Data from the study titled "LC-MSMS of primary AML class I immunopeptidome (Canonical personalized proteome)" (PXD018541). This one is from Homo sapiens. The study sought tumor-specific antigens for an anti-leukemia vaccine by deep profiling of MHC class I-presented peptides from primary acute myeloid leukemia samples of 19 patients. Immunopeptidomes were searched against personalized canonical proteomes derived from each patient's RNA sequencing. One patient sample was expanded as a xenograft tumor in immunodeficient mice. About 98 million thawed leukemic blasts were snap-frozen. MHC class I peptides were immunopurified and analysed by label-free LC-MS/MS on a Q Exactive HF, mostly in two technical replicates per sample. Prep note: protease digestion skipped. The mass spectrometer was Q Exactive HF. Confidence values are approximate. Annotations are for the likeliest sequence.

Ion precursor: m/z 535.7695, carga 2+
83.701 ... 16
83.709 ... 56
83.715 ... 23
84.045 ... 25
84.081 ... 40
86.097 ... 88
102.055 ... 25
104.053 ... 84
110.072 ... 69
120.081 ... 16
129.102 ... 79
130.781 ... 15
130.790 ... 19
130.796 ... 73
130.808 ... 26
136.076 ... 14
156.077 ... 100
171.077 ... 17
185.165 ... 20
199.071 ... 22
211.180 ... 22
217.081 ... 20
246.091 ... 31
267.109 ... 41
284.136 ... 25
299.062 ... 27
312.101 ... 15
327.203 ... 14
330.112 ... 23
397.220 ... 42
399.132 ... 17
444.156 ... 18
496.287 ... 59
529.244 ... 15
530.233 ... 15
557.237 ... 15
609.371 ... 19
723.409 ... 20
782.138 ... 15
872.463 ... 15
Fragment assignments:
| m/z | ion |
|---|---|
| 156.077 | y1 +H |
| 284.136 | y2 +Q |
| 397.220 | y3 +L |
| 496.287 | y4 +V |
| 609.371 | y5 +I |
| 723.409 | y6 +N |
| 217.081 | b2 +ES |
| 267.109 | y2-NH3 |
| 199.071 | b2-H2O |
| 330.112 | b3-H2O |
| 444.156 | b4-H2O |
| 557.237 | b5-H2O |
| 102.055 | a1 |
| 246.091 | internal MN |
| 327.203 | internal NIV |
| 84.045 | imm. E-H2O |
| 86.097 | imm. L/I |
| 104.053 | imm. M |
| 110.072 | imm. H |
Likeliest peptide: ESMNIVLQH - 0.99
Molecular formula: C45H75N13O15S; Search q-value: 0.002